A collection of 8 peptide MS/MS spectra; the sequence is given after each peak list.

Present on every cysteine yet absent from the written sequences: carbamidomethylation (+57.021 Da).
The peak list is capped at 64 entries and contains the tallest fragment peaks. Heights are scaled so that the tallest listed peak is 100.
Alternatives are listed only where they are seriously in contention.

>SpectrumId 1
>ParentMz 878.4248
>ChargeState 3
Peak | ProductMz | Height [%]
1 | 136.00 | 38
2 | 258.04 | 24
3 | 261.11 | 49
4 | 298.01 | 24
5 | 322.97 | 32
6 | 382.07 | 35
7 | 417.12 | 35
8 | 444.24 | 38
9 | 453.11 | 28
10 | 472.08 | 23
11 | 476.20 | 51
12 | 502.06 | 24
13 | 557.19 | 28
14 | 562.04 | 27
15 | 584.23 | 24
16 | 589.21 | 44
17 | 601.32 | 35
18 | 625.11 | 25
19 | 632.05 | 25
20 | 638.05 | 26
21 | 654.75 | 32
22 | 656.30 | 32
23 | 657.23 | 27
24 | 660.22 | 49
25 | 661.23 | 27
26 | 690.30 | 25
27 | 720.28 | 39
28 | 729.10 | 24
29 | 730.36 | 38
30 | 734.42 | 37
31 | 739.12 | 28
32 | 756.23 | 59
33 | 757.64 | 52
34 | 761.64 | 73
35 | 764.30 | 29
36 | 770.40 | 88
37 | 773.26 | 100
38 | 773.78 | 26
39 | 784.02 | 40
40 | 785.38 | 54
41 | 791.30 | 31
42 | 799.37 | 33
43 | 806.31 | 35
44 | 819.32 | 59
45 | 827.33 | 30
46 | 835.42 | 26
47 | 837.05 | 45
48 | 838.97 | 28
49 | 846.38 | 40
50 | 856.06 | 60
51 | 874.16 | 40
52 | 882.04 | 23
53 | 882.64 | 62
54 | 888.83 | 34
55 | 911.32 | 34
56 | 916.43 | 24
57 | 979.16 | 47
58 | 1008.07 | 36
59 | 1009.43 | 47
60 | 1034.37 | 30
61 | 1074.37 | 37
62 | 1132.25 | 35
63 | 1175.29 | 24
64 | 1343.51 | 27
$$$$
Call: YPSCVLVGDNSVGEFYSVALTNNK (probable)
Calculated monoisotopic mass: 2632.2479 Da
Precursor error: +1.8 ppm
Matched intensity: 21%
Species: Trichodesmium erythraeum
Fragment assignments: b7 = 819.32; y4 = 476.20; y2 = 261.11; y6 = 660.22; y9 = 1009.43; y5 = 589.21; y8 = 846.38; b6 = 720.28; b14-18^2+ = 730.36; imm. Y = 136.00; b14^2+ = 739.12; y6 isotope = 661.23

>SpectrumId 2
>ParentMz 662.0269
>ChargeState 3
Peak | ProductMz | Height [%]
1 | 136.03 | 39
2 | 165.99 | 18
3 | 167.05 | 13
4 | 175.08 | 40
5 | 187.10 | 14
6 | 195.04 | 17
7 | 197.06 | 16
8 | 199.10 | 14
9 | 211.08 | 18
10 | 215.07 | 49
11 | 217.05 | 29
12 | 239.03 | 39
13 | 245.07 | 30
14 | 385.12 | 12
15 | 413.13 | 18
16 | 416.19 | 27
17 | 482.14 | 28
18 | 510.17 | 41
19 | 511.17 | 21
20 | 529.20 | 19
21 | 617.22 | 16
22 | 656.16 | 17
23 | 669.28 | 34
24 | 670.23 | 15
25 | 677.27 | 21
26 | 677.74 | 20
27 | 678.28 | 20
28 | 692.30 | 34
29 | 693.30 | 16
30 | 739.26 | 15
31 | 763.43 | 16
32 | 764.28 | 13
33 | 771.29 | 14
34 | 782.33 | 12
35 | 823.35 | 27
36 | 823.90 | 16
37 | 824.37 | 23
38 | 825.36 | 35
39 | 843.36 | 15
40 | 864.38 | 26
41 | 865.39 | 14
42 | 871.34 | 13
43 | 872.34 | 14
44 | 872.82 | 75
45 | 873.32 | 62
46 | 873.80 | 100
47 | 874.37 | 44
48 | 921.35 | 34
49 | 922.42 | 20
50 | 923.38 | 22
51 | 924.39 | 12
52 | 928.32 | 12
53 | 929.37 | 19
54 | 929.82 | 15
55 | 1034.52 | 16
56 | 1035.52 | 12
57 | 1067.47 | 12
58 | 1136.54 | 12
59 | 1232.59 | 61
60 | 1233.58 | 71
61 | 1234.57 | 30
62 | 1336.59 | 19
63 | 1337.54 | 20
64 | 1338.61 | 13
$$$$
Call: ELPFAGHPTLGTAYIIQR (secure)
Calculated monoisotopic mass: 1983.0578 Da
Precursor error: +0.5 ppm
Matched intensity: 31%
Species: Trichodesmium erythraeum
Fragment assignments: y11 = 1232.59; a2 = 215.07; y1 = 175.08; imm. Y = 136.03; y5 = 692.30; y8 = 921.35; y3 = 416.19; y15^2+ = 823.35; y7 = 864.38; y8 isotope = 922.42; y4 = 529.20; precursor-18^3+ = 656.16; y5 isotope = 693.30; y6 = 763.43; y11^2+ = 617.22; y9 = 1034.52; y7 isotope = 865.39; y16^2+ = 871.34; y9 isotope = 1035.52; y17^2+ = 928.32

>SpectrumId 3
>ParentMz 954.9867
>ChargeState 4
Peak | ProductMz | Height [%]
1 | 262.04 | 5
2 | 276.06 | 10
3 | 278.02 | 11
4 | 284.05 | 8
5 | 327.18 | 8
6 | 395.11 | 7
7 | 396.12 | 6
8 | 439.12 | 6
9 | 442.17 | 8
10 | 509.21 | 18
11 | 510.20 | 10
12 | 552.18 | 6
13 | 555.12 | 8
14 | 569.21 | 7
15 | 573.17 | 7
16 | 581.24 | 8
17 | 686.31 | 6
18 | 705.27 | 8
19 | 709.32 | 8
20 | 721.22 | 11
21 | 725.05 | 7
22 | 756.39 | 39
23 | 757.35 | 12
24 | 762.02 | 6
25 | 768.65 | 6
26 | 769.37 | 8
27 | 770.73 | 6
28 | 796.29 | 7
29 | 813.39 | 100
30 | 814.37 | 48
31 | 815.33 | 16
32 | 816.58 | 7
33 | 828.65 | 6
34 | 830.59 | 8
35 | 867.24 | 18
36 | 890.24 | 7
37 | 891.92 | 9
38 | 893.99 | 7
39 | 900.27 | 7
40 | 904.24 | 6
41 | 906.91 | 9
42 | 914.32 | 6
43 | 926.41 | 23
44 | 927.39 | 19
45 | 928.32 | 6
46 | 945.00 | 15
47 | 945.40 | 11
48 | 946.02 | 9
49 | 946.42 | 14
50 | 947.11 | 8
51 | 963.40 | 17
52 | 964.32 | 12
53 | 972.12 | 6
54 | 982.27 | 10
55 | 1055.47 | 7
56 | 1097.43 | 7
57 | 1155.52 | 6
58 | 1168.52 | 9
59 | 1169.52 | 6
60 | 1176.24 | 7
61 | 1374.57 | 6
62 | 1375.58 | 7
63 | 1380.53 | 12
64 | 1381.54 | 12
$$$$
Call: LGLAEAPWQKEEEGLYNPPTVNPDNQLGPGQLVSR (probable)
Calculated monoisotopic mass: 3815.9119 Da
Precursor error: +1.5 ppm
Matched intensity: 42%
Species: Trichodesmium erythraeum
Fragment assignments: y8 = 813.39; y8 isotope = 814.37; y7 = 756.39; y9 = 926.41; y18^2+ = 945.00; y13 = 1380.53; y7 isotope = 757.35; b6^2+ = 278.02; y11 = 1168.52; a4 = 327.18; b6 = 555.12; b3 = 284.05; y8-17 = 796.29; y11 isotope = 1169.52; y2 = 262.04

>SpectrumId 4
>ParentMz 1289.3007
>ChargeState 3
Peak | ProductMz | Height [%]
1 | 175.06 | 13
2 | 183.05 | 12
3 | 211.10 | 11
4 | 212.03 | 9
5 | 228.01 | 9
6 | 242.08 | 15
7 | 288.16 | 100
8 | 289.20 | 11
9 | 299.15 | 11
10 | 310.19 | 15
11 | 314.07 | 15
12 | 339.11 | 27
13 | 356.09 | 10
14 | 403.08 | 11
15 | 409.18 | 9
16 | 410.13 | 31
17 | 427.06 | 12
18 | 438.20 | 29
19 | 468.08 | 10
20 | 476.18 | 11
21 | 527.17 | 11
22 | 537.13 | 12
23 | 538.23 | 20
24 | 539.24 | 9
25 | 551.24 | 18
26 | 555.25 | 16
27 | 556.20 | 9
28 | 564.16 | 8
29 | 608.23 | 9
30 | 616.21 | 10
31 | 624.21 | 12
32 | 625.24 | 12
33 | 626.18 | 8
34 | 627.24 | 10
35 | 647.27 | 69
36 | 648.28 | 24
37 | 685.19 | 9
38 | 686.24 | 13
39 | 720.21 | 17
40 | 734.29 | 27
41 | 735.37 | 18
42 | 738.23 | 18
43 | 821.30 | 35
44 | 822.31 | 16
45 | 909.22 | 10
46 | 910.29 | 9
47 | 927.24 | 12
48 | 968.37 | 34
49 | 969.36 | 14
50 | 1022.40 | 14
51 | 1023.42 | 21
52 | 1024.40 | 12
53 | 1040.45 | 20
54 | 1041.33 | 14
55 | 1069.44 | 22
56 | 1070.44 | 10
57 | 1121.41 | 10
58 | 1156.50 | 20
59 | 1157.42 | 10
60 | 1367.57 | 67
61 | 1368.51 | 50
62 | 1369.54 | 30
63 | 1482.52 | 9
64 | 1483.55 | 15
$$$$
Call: QLNAQSLGDIPLVQLYGNTTEGADPNSTFSSPFDIR (probable)
Calculated monoisotopic mass: 3864.8806 Da
Precursor error: -0.1 ppm
Matched intensity: 69%
Species: Trichodesmium erythraeum
Fragment assignments: y2 = 288.16; y5 = 647.27; y12 = 1367.57; y12 isotope = 1368.51; y7 = 821.30; y8 = 968.37; b4-17 = 410.13; b3-17 = 339.11; y6 = 734.29; y5 isotope = 648.28; y9 = 1069.44; b10-17 = 1023.42; b5-17 = 538.23; b10 = 1040.45; y10 = 1156.50; y7 isotope = 822.31; b5 = 555.25; b2 = 242.08; y8 isotope = 969.36; b10 isotope = 1041.33; b10-18 = 1022.40; y1 = 175.06; b4 = 427.06; b5-18 = 537.13; b6-17 = 625.24; b10-17 isotope = 1024.40; b9 = 927.24; b6-18 = 624.21; y3 = 403.08; a5 = 527.17; b3 = 356.09; y9 isotope = 1070.44; y10 isotope = 1157.42; b5-17 isotope = 539.24; y13 = 1482.52; b4-18 = 409.18

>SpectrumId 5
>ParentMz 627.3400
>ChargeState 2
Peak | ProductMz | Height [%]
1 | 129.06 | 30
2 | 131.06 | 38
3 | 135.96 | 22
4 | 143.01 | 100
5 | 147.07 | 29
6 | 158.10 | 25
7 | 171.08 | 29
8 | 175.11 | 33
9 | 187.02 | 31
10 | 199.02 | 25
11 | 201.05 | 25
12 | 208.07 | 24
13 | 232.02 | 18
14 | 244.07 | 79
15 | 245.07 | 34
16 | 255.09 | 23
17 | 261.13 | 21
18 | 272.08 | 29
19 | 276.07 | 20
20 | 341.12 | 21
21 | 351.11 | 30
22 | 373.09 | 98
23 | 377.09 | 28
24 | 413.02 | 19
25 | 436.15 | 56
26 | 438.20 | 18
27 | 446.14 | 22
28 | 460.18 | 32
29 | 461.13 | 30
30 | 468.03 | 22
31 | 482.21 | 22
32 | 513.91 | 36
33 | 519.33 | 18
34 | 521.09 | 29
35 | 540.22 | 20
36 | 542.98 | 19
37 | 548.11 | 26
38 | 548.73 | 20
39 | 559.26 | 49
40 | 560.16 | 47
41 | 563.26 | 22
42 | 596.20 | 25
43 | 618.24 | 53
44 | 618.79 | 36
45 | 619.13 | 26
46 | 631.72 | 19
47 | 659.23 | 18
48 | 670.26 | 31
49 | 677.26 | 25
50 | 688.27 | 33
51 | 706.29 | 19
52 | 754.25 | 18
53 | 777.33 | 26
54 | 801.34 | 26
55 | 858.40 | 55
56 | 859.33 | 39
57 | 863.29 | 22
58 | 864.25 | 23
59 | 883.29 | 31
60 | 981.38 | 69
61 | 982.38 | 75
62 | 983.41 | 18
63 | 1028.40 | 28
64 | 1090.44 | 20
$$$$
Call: QPGIGIEVSPEK (secure)
Calculated monoisotopic mass: 1252.6663 Da
Precursor error: -0.7 ppm
Matched intensity: 33%
Species: Trichodesmium erythraeum
Fragment assignments: y3 = 373.09; b5-17 = 436.15; y8 = 858.40; precursor-18^2+ = 618.24; y5 = 559.26; y8 isotope = 859.33; y6 = 688.27; y4 = 460.18; y1-18 = 129.06; y1 = 147.07; y10 = 1028.40; b8-17 = 777.33; y7 = 801.34; b7-18 = 677.26; b2-18 = 208.07; a3 = 255.09; y11^2+ = 563.26; y2 = 276.07; b11-17 = 1090.44

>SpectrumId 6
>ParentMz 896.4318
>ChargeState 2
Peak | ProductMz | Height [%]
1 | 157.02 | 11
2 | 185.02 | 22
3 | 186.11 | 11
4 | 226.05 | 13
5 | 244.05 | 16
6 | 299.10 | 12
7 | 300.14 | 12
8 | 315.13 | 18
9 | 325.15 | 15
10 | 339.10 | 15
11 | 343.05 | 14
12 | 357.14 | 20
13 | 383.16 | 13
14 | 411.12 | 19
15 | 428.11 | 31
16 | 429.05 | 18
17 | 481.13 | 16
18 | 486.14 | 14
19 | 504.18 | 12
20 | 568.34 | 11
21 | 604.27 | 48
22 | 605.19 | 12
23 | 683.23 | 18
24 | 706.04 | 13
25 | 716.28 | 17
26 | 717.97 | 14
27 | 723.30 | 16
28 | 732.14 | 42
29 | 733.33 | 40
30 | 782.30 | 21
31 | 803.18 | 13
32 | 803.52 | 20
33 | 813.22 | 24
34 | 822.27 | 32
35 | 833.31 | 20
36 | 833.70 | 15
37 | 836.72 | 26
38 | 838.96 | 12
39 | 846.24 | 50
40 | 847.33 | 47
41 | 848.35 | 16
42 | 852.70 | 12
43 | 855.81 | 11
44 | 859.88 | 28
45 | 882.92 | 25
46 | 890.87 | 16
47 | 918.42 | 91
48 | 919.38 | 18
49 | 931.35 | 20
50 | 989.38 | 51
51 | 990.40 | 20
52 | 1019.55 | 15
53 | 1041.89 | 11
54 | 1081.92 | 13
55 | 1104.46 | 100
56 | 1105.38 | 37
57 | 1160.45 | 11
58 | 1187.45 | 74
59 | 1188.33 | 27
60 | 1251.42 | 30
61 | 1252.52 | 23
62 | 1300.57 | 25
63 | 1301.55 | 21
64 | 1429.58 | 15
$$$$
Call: LANELM(+15.99)DAANETGSAIR (secure)
Calculated monoisotopic mass: 1790.8469 Da
Precursor error: +1.2 ppm
Matched intensity: 45%
Species: Trichodesmium erythraeum
Fragment assignments: y11 = 1104.46; y9 = 918.42; y10 = 989.38; y6 = 604.27; y8 = 847.33; y7 = 733.33; y11 isotope = 1105.38; b4 = 428.11; y12 = 1251.42; y12 isotope = 1252.52; b2 = 185.02; y10 isotope = 990.40; b4-17 = 411.12; y9 isotope = 919.38; y7-17 = 716.28; y8 isotope = 848.35; y5-17 or y10-18^2+ = 486.14; b7 = 803.18; b3 = 299.10; y6 isotope = 605.19; a2 or y1-18 = 157.02; a11 = 1160.45

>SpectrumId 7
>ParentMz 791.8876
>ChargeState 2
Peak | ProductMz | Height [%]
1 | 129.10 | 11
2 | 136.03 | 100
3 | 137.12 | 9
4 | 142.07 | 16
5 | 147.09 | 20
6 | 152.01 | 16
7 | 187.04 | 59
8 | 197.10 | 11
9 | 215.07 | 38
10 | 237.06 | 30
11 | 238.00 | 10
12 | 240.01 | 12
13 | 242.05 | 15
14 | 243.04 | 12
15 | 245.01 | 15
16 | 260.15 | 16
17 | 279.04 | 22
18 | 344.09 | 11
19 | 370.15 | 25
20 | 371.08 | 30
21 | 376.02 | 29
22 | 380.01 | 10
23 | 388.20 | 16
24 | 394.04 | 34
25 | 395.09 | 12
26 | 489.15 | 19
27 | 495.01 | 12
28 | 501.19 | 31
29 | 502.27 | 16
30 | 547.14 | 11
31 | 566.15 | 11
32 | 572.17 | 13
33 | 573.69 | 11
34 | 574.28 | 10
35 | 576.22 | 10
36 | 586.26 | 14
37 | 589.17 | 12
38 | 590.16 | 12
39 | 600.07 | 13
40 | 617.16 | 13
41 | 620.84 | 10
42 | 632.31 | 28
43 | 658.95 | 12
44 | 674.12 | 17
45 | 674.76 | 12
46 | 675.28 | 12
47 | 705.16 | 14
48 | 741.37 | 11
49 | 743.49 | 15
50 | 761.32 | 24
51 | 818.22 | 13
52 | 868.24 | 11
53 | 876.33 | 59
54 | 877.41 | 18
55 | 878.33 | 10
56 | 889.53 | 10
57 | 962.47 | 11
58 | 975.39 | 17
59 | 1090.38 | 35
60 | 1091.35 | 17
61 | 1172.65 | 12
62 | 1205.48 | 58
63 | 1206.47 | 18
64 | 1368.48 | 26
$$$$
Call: LTYDDVDEMLQLK (secure)
Calculated monoisotopic mass: 1581.7596 Da
Precursor error: +0.6 ppm
Matched intensity: 51%
Species: Trichodesmium erythraeum
Fragment assignments: imm. Y = 136.03; y7 = 876.33; a2 = 187.04; y10 = 1205.48; b2 = 215.07; y9 = 1090.38; y4 = 501.19; y5 = 632.31; y11 = 1368.48; y3-18 = 370.15; y6 = 761.32; y1 = 147.09; y10 isotope = 1206.47; y7 isotope = 877.41; y8 = 975.39; y9 isotope = 1091.35; y3 = 388.20; y2 = 260.15; y2-18 = 242.05; b2-18 = 197.10; y1-18 = 129.10

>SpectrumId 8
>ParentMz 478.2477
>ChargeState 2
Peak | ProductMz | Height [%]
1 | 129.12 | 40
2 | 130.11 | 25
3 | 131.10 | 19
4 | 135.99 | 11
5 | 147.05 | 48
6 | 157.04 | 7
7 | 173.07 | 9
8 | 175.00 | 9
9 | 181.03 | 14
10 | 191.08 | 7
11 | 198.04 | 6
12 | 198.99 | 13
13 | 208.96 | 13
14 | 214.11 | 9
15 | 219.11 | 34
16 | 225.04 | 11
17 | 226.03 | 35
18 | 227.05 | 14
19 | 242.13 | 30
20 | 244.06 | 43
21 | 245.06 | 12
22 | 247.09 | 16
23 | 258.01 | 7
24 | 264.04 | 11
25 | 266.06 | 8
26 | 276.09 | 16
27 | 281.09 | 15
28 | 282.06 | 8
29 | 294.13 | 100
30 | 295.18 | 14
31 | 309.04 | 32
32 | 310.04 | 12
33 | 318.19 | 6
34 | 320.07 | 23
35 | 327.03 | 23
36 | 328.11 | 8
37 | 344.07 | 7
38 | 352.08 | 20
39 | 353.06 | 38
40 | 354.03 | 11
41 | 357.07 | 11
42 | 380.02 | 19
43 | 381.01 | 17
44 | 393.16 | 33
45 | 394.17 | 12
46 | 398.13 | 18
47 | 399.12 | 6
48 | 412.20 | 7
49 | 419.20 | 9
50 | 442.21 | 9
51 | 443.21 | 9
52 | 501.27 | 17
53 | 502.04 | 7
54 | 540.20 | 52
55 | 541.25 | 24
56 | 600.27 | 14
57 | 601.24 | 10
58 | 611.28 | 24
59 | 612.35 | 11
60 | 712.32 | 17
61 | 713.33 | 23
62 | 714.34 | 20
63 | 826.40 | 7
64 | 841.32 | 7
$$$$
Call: ENTAFVFK (secure)
Calculated monoisotopic mass: 954.4811 Da
Precursor error: -0.2 ppm
Matched intensity: 43%
Species: Trichodesmium erythraeum
Fragment assignments: y2 = 294.13; y4 = 540.20; y1 = 147.05; b2 = 244.06; y1-18 = 129.12; b2-18 = 226.03; y3 = 393.16; y5 = 611.28; y4 isotope = 541.25; b3-18 = 327.03; b4-18 = 398.13; y6 = 712.32; y2-18 = 276.09; y3 isotope = 394.17; y5 isotope = 612.35; y7 = 826.40

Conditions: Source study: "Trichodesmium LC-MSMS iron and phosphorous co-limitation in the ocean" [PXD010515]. The specimen is from Trichodesmium erythraeum IMS101. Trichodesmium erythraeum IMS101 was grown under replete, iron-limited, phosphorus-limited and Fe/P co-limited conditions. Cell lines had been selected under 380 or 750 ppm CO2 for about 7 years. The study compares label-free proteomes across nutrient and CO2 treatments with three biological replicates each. The sample: strain: IMS101. Cleavage enzyme: trypsin. The instrument used was Orbitrap Fusion. Fragment m/z values are accurate only to about 0.5.